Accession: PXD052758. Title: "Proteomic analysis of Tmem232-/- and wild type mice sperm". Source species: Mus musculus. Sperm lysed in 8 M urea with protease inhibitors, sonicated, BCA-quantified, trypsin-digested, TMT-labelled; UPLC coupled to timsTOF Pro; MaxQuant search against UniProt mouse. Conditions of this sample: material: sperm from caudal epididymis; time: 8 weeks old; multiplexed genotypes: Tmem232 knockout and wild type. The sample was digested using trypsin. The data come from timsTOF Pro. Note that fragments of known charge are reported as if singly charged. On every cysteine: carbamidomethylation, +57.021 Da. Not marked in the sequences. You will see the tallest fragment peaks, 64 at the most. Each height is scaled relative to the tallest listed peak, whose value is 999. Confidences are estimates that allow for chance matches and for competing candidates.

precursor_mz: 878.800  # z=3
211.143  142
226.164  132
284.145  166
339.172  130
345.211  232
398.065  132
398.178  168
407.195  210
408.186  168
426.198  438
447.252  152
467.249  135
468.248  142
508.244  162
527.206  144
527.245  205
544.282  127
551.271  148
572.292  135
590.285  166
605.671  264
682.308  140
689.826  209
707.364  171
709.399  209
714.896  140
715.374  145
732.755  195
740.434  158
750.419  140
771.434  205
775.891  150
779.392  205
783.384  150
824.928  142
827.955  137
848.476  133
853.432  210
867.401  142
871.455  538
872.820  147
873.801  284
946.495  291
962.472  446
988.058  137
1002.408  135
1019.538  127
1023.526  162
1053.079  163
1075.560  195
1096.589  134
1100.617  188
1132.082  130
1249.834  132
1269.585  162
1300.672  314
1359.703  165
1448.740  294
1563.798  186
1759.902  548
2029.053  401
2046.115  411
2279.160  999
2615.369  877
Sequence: QQVSFYQVLLQEATKPADKDTPK
Certainty: fairly confident, 90%
Mods: none
Calculated mass: 2633.3701 Da
Share of listed intensity explained: 33%
Backbone bonds with an ion: 7 of 22
Protein match: Fibronectin type III domain-containing protein 8 (Fndc8, Q9D2H8)
Observed mass: 2633.378 Da
Interpreted peaks:
2279.160: y20+
871.455: y8+
962.472: b8-H2O+
426.198: b4-NH3+
2029.053: b18-H2O+
1300.672: y12+
345.211: y3+
853.432: y8-H2O+
527.245: internal-PADKD
1075.560: b9-H2O+
590.285: b5+
827.955: y15++
572.292: b5-H2O+
1096.589: y19++
339.172: b3-NH3+